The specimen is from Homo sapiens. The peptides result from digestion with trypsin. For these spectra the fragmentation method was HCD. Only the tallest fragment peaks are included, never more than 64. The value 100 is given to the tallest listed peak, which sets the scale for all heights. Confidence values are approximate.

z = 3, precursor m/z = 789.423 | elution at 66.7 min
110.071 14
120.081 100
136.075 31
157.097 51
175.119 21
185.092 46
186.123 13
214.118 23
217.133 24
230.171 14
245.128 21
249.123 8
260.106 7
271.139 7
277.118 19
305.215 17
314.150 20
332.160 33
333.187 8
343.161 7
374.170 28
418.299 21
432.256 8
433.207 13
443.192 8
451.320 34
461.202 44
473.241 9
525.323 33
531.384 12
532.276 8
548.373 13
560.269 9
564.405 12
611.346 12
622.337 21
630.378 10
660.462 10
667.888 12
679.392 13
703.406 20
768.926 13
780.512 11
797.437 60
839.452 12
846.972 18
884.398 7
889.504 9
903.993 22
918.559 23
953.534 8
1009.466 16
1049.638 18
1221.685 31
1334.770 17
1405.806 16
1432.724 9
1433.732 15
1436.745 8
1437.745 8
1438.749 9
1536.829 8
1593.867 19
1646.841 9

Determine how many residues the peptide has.
20 residues.

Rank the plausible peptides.
SPFEVNVGMALGDANK(tmtpro)VSAR
Posterior probability: 0.99

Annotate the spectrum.
Imm-F 120.081
a2 157.097
y1 175.119
b2 185.092
int(VN-CO) 186.123
int(VN) 214.118
int(PF-CO) 217.133
int(PF) 245.128
int(FE-CO) 249.123
int(GMA) 260.106
int(NVG) 271.139
int(FE) 277.118
intact tag 305.215
b3-H2O 314.150
b3 332.160
y3 333.187
int(EVN) 343.161
int(PFE) 374.170
y4 432.256
a4 433.207
b4-H2O 443.192
b4 461.202
int(PFEV) 473.241
y7^2 525.323
a5 532.276
b5 560.269
y9^2 611.346
y10^2 667.888
y11^2 703.406
y12^2 768.926
y13^2 797.437
y14^2 846.972
y15^2 903.993
y16^2 953.534
y7 1049.638
y9 1221.685
y10 1334.770
y11 1405.806
y13 1593.867

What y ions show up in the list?
y1, y3, y4, y7, y9, y10, y11, y12, y13, y14, y15 and y16.